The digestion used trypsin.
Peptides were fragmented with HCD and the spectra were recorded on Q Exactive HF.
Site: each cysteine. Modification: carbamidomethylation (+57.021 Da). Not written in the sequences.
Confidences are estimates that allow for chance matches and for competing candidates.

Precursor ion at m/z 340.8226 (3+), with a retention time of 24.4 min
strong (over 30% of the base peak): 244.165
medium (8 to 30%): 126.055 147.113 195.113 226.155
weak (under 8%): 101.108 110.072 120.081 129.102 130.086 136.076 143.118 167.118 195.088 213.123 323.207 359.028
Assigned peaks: 147.113: y1 | 129.102: y1-18 | 130.086: y1-17 | 110.072: imm(H) | 136.076: imm(Y) | 101.108: imm(K)
Possible identities: {"TGHWDNYK": "60%"}
Measured neutral mass: 1019.446 Da